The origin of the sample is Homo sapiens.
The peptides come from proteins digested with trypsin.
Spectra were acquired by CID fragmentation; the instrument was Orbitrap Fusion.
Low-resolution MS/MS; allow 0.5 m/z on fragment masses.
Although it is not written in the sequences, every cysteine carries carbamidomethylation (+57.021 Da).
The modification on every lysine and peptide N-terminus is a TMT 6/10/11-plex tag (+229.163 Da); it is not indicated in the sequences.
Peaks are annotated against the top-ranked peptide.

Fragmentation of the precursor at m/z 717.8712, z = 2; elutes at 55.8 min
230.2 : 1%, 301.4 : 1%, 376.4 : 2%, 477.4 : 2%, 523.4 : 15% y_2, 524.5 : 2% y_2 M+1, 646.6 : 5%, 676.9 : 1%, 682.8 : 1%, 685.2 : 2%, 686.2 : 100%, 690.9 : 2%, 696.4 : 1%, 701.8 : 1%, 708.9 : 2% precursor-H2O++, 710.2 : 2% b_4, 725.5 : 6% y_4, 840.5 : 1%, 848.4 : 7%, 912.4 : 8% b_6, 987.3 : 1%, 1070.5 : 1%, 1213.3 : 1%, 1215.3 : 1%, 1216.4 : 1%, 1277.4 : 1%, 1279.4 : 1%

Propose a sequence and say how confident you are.
1) AM[Oxidation]FDSDFK | 99%

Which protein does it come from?
PCI domain-containing protein 2 (PCID2, Q5JVF3), residues 220 to 227.

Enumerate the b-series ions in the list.
b4 and b6.

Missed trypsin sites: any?
Missed sites: 0.

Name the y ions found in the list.
y2 and y4.